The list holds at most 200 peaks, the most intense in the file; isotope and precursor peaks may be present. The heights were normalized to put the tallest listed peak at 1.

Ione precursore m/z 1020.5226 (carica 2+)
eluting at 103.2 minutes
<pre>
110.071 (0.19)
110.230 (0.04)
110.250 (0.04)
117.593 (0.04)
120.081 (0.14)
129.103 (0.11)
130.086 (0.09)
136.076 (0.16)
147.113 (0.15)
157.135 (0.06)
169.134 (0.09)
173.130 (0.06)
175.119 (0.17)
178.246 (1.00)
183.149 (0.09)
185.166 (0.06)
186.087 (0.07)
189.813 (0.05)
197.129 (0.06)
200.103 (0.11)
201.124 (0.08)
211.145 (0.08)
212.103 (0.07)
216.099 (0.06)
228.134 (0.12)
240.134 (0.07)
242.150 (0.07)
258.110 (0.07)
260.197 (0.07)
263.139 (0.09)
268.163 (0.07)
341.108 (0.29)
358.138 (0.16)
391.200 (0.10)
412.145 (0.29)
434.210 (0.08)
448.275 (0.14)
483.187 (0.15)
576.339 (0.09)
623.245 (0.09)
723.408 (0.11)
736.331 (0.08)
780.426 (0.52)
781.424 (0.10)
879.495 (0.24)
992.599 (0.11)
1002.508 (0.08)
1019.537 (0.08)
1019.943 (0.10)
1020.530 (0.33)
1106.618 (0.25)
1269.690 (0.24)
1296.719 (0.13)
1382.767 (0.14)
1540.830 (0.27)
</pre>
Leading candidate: QDNAAGTLYNLVGFQTSLK (99%)
Modified residues: none; Elemental formula: C90H142N24O30; Calculated mass: 2039.0324 Da; Share of listed intensity explained: 59%; Neutral mass: 2039.031 Da
Fragment ions: 780.426 is y7, 1020.530 is p(2+), 341.108 is b3-17, 412.145 is b4-17, 1540.830 is y14, 1106.618 is y10, 879.495 is y8, 1269.690 is y11, 136.076 is Y immonium, 358.138 is b3, 147.113 is y1, 483.187 is b5-17, 1382.767 is y12, 120.081 is F immonium, 448.275 is y4, 228.134 is int NL, 723.408 is y6, 200.103 is int AAG, 129.103 is y1-18, 781.424 is y7 isotope, 391.200 is int LYN, 576.339 is y5, 130.086 is y1-17, 201.124 is int SL, 186.087 is int NA, 260.197 is y2, 216.099 is a2, 173.130 is int SL-28

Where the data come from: Source species: Moorella thermoacetica ATCC 39073. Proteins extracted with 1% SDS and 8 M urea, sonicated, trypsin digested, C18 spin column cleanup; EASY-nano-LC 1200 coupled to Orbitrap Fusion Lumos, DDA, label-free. The digestion used trypsin. Fragmentation was carried out by HCD, with Orbitrap Fusion Lumos as the instrument.